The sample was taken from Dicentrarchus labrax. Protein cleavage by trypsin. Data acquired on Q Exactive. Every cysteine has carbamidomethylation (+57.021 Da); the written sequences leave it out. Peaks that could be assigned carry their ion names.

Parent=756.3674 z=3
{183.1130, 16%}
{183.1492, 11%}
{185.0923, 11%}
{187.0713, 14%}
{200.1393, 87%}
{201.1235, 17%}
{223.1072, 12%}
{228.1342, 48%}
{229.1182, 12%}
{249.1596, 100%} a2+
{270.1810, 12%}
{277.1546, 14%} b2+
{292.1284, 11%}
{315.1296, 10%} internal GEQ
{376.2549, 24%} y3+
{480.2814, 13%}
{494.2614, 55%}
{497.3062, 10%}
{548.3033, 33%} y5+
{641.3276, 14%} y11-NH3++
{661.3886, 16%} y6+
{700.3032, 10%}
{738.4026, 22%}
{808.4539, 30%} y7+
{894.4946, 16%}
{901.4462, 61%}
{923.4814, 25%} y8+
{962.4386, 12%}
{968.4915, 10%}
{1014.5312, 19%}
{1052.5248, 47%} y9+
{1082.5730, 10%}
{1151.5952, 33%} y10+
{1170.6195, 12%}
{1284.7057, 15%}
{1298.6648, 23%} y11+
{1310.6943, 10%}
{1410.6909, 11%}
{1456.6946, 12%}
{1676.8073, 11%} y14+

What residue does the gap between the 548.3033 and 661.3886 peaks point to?
For a gap of 113.0853, the match is leucine or isoleucine (L/I), with residue mass 113.0841.

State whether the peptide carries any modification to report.
No, nothing to report.

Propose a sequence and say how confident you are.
{"LYGEQSYQFVEDFLGDTKK": 0.99}